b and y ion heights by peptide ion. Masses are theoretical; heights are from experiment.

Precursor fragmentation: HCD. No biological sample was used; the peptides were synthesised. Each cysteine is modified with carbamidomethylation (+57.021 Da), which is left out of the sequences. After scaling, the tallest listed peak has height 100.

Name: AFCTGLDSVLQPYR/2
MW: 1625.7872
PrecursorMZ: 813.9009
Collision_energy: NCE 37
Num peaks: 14
175.119 39 y1
219.113 34 b2
379.143 7 b3
435.235 100 y3
563.294 22 y4
676.378 42 y5
775.446 14 y6
862.478 88 y7
977.505 81 y8
1090.589 28 y9
1147.611 81 y10
1248.658 62 y11
1408.689 22 y12
1555.757 7 y13

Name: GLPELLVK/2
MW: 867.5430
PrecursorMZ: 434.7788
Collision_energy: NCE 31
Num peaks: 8
147.113 10 y1
171.113 10 b2
246.181 6 y2
349.726 100 y6^2
359.265 5 y3
472.349 15 y4
601.392 16 y5
698.445 53 y6

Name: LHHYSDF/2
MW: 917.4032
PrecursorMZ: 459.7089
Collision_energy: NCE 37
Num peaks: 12
166.086 100 y1
251.150 61 b2
281.113 18 y2
319.656 8 b5^2
377.169 6 b6^2
388.209 94 b3
403.167 1 y6^2
551.273 6 b4
638.305 2 b5
668.267 4 y5
753.331 4 b6
805.326 2 y6